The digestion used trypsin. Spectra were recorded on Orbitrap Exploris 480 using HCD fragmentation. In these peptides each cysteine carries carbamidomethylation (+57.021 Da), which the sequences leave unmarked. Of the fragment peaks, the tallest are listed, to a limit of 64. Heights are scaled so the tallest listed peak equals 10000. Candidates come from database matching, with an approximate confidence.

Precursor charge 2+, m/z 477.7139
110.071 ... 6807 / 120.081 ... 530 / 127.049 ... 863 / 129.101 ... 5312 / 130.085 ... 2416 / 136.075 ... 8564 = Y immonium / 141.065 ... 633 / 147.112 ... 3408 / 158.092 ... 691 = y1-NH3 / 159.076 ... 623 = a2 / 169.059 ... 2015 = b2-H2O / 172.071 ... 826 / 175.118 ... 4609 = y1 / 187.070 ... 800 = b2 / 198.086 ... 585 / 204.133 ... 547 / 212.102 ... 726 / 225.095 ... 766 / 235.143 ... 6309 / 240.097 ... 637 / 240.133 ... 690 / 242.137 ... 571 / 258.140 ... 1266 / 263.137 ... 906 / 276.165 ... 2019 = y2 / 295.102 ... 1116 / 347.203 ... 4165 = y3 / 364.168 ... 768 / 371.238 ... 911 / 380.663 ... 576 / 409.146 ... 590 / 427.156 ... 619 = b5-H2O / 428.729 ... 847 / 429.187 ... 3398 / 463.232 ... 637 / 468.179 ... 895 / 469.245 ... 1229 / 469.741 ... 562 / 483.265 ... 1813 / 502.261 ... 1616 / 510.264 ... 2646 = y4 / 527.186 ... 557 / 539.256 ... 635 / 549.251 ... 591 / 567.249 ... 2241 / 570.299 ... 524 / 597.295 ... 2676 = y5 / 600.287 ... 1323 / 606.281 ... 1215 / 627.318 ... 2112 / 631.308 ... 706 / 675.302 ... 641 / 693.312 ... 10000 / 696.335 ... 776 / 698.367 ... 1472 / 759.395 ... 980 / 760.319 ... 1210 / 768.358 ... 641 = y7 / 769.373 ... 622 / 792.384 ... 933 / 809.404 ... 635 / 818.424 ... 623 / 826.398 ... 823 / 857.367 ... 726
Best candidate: EGGNSYATR [99%]
Molecular formula: C38H59N13O16
Calculated monoisotopic mass: 953.4203 Da
Cleavages seen: 6 of 8
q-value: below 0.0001
Measured neutral mass: 953.413 Da
Residues whose order the peaks leave open: E1-G2, G3-N4